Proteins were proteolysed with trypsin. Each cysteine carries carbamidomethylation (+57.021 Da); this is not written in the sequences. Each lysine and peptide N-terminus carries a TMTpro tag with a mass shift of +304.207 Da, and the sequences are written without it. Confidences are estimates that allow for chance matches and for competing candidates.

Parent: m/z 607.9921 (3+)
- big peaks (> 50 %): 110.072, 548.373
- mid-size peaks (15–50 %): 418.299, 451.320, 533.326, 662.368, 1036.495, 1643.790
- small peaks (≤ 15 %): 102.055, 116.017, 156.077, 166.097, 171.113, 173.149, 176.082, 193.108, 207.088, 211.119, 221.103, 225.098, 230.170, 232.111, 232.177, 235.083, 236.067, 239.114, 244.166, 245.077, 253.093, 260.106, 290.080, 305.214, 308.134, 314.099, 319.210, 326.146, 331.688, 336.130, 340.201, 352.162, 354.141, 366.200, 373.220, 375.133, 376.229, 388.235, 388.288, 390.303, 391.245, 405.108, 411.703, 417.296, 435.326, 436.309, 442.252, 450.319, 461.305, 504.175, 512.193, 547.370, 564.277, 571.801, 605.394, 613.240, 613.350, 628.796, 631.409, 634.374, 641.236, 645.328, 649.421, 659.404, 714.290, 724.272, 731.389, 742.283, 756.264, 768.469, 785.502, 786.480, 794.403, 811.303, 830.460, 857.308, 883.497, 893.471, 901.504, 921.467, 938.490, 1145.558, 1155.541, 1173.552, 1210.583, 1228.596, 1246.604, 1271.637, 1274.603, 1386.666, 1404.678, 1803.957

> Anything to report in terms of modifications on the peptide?
The answer is yes: deamidation on N2.

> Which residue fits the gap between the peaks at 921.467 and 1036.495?
The gap is 115.028, which matches aspartate (D), residue mass 115.027.

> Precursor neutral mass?
From (m/z − 1.00728) × 3 we get 1820.954 Da.

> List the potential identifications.
LN(deam)ECVDHTPK 0.99

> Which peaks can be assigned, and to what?
451.320: y1 | 548.373: y2 | 649.421: y3 | 786.480: y4 | 901.504: y5 | 645.328: y8++ | 1404.678: y9 | 418.299: b1 | 533.326: b2 | 662.368: b3 | 921.467: b5 | 1036.495: b6 | 1173.552: b7 | 1274.603: b8 | 631.409: y3-H2O | 768.469: y4-H2O | 883.497: y5-H2O | 442.252: y5-H2O++ | 571.801: y7-H2O++ | 1271.637: y8-H2O | 1386.666: y9-H2O | 1155.541: b7-H2O | 628.796: b8-H2O++ | 390.303: a1 | 634.374: a3 | 893.471: a5 | 1145.558: a7 | 1246.604: a8 | 211.119: internal-HT-CO | 221.103: internal-HT-H2O | 225.098: internal-DH-CO | 232.111: internal-CV-CO | 239.114: internal-HT | 245.077: internal-N(deam)E | 253.093: internal-DH | 260.106: internal-CV | 290.080: internal-EC | 336.130: internal-DHT-H2O | 352.162: internal-VDH | 354.141: internal-DHT | 375.133: internal-CVD | 405.108: internal-N(deam)EC | 504.175: internal-N(deam)ECV | 512.193: internal-CVDH | 102.055: immonium E | 110.072: immonium H | 305.214: tag ion

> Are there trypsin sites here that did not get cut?
No.

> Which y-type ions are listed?
y1, y2, y3, y4, y5, y8 and y9.

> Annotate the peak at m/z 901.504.
The peak at m/z 901.504 is y5: the last 5 residues (DHTPK), charge 1+.

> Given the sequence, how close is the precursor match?
The error is -2.4 ppm relative to the theoretical m/z of 607.9935.